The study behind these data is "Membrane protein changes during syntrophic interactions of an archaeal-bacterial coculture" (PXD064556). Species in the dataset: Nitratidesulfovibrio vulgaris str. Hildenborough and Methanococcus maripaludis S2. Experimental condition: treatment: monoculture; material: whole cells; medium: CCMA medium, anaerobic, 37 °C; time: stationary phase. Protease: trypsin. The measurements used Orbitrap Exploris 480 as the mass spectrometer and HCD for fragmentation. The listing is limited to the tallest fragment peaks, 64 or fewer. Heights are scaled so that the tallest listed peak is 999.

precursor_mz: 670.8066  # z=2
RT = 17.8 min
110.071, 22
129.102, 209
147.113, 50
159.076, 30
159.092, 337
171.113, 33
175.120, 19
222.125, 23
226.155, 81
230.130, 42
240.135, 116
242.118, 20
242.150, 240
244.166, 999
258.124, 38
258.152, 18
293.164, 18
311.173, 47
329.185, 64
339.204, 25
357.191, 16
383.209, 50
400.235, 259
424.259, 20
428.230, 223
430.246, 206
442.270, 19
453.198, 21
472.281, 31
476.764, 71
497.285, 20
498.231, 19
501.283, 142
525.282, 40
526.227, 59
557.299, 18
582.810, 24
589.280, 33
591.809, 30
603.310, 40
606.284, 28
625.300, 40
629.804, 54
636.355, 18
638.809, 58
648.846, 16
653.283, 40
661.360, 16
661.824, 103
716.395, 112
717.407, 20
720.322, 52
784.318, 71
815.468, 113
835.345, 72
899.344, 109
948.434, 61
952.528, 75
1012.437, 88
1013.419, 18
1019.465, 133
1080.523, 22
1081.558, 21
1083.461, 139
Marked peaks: 175.12 y1 +R, 453.20 y3 +MM[Oxidation], 653.28 y5 +AE, 784.32 y6 +M, 899.34 y7 +D, 1012.44 y8 +L, 1083.46 y9 +A, 606.28 y10++ +K, 258.15 b2 +EK, 329.19 b3 +A, 442.27 b4 +L, 557.30 b5 +D, 1019.47 b9, 589.28 y5-CH4SO, 720.32 y6-CH4SO, 835.35 y7-CH4SO, 948.43 y8-CH4SO, 240.14 b2-H2O, 311.17 b3-H2O, 424.26 b4-H2O, 638.81 parent-CH4SO++
Possible peptides:
1. EKALDMAEMM[Oxidation]R [60%]
2. EKALDMAEM[Oxidation]MR [40%]
Too few site-determining ions to place the modification firmly.
Protein match: Fructose-1,6-bisphosphate aldolase/phosphatase (fbp, Q6M0F4)
Residues: 321-331
Measured neutral mass: 1339.599 Da
Probable second peptide in the scan: GTTEHVIEEVAR (2+), giving 159.08 b2, 526.23 b5, 603.31 y5, 625.30 b6, 716.40 y6, 815.47 y7, 952.53 y8